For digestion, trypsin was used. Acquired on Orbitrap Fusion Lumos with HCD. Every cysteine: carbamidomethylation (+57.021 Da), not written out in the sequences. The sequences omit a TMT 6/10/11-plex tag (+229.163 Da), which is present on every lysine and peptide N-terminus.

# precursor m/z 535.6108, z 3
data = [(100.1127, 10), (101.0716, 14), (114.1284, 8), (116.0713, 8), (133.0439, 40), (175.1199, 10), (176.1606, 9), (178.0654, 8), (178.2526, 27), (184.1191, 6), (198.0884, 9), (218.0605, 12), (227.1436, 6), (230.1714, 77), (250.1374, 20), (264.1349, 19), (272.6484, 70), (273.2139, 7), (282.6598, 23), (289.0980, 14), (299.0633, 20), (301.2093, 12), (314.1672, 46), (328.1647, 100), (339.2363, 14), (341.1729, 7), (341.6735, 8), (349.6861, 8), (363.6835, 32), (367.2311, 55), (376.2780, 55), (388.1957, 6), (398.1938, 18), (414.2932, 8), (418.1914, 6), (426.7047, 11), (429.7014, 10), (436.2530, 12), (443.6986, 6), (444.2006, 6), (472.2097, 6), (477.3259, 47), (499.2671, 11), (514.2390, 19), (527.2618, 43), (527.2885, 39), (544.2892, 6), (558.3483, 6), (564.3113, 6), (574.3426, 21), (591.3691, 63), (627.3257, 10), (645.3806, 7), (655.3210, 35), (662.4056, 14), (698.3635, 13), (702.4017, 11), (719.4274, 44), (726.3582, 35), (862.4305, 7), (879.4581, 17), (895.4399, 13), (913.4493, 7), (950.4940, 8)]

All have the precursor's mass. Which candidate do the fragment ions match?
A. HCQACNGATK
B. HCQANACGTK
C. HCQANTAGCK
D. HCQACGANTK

Answer: D
Per candidate, the matched b and y ions number 14 for A, 12 for B, 11 for C and 17 for D.

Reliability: 99%
Assignments: y1 = 376.2780, y2 = 477.3259, y3 = 591.3691, y4 = 662.4056, y5 = 719.4274, y6 = 879.4581, y7 = 950.4940, b1 = 367.2311, b1^2+ = 184.1191, b2 = 527.2618, b2^2+ = 264.1349, b3 = 655.3210, b3^2+ = 328.1647, b4 = 726.3582, b4^2+ = 363.6835, b5^2+ = 443.6986, b6^2+ = 472.2097, y3-NH3 = 574.3426, y4-NH3 = 645.3806, y5-NH3 = 702.4017, y6-NH3 = 862.4305, a1 = 339.2363, a2 = 499.2671, a3 = 627.3257, a4 = 698.3635, int. CG = 218.0605, int. CQ = 289.0980, imm Q = 101.0716, imm C(cam) = 133.0439, tag ion = 230.1714, b5^2+ M+1 = 444.2006